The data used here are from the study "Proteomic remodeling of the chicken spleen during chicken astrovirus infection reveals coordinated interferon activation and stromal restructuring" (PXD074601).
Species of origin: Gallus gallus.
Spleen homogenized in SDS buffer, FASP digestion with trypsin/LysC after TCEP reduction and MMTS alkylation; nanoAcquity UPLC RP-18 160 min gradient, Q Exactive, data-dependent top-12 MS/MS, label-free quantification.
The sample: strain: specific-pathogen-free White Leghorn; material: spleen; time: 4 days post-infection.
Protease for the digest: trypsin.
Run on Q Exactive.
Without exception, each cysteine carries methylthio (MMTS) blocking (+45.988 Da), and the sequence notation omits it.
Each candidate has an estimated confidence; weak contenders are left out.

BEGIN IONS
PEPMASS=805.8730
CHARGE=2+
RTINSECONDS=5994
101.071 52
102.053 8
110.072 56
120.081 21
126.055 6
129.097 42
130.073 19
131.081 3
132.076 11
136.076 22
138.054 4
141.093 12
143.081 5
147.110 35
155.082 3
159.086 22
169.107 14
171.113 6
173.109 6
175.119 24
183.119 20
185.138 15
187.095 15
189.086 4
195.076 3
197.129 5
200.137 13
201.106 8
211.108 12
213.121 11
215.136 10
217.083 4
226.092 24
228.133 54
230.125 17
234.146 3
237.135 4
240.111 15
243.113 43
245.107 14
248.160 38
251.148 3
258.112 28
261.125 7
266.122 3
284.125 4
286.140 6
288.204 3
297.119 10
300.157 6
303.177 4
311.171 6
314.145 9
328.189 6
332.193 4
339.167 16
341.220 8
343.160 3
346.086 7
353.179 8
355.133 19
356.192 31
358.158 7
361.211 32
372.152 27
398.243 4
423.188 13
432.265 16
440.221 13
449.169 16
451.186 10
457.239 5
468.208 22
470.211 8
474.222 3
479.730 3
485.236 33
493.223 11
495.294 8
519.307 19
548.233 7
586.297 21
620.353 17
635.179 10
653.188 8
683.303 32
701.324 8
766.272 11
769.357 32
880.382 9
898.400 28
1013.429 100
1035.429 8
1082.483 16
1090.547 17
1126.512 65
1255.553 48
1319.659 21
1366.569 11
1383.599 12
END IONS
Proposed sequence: INQEIDECTSAITK - high
Molecular formula: C65H111N17O26S2
Residues whose order the peaks leave open: I1-N2, C8-T9, S10-I12, T13-K14
Peak labels: y2 = 248.16, y5 = 519.31, y7 = 769.36, y8 = 898.40, y9 = 1013.43, y10 = 1126.51, y11 = 1255.55, y12 = 1383.60, b2 = 228.13, b3 = 356.19, b4 = 485.24, y8-18 = 880.38, y12-18^2 = 683.30, b2-17 = 211.11, b3-17 = 339.17, b4-17 = 468.21, a2 = 200.14, a4 = 457.24, EID internal = 358.16, NQE internal = 372.15, immonium Q = 101.07, immonium E = 102.05